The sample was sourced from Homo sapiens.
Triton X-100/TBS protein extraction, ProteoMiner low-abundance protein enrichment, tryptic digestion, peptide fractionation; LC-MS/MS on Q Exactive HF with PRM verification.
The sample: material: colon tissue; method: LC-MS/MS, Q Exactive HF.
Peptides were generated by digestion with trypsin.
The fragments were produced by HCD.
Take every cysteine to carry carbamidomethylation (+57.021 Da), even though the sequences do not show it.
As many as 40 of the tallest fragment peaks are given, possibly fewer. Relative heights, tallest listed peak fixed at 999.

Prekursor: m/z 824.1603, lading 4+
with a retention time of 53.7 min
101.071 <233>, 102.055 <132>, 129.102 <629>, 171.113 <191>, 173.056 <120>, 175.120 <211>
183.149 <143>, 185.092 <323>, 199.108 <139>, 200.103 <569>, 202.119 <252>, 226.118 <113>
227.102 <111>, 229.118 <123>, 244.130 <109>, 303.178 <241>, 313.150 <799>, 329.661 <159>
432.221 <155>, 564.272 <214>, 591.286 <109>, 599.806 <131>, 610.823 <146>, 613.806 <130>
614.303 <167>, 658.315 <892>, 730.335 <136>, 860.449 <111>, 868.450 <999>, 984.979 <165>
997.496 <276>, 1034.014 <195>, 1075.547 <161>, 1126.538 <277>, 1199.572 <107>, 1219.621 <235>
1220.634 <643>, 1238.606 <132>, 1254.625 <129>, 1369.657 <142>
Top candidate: DGGDKKEPTQAVVEEQVLDKEEPLPEEQR isolated at M+1 (fairly confident, 90%)
Modified residues: none
Chemical formula: C139H226N38O54
Monoisotopic mass: 3291.6107 Da
Species: Homo sapiens
Precursor neutral mass: 3292.612 Da (M+1 peak)
Residues the ladder does not order: D1-G2, G3-E7, P8-A11, V13-L18, P23-L24, P25-E26
Annotated peaks: 101.071 -> immonium Q; 102.055 -> immonium E; 171.113 -> int(AV); 173.056 -> b2; 175.120 -> y1; 199.108 -> int(PT); 200.103 -> int(QA); 227.102 -> int(EP); 229.118 -> int(VE); 244.130 -> int(DK); 303.178 -> y2; 329.661 -> y5 2+; 432.221 -> y3; 564.272 -> b11 2+; 613.806 -> b12 2+; 614.303 -> b12 2+ M+1; 658.315 -> y5; 730.335 -> b7; 868.450 -> y7; 997.496 -> y8; 1034.014 -> y17 2+; 1075.547 -> b20-NH3 2+; 1126.538 -> y9; 1254.625 -> y10; 1369.657 -> y11